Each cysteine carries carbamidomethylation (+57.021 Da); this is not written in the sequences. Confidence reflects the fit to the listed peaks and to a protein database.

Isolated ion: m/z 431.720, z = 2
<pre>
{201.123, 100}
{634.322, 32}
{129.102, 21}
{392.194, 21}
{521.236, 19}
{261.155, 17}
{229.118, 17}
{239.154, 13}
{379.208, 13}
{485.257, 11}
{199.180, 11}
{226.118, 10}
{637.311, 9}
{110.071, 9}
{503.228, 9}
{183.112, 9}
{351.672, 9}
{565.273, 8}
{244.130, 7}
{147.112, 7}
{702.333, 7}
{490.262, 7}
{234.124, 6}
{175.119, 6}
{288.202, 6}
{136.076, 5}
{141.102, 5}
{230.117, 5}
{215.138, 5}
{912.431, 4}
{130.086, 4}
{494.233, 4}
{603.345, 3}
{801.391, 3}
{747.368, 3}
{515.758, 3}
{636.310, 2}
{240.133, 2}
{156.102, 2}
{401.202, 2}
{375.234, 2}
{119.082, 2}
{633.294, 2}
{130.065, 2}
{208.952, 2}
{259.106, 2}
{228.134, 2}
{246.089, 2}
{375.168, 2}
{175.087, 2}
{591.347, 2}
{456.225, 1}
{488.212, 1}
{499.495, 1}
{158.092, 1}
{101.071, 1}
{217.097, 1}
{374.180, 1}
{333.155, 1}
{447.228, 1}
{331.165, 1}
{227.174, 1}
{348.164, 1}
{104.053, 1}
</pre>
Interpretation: DLIEMNK, 99%
Modifications: none | Calculated monoisotopic mass: 861.4266 Da | Intensity explained: 58% | Backbone bonds with an ion: 5 of 6 | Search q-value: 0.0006 | Species: Drosophila melanogaster | Order not shown by the fragments: D1-L2
Fragment assignments: 104.053 (imm M); 129.102 (y1-H2O); 130.086 (y1-NH3); 147.112 (y1); 199.180 (internal-LI-CO); 201.123 (a2); 227.174 (internal-LI); 229.118 (b2); 244.130 (y2-NH3); 246.089 (internal-MN); 261.155 (y2); 375.168 (y3-NH3); 392.194 (y3); 488.212 (internal-IEMN); 503.228 (y4-H2O); 521.236 (y4); 634.322 (y5)
Likely interfering peptide: NFTQVHADFGR/3 at m/z 431.21, with 175.119 (y1); 379.208 (y3); 494.233 (y4); 565.273 (y5); 702.333 (y6)

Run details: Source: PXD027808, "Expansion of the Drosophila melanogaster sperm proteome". Source organism: Drosophila melanogaster. Experimental condition: strain: w1118; material: sperm from seminal vesicles; time: 7 days old; medium: cornmeal medium. Cleaved with trypsin. For these measurements the instrument was Q Exactive.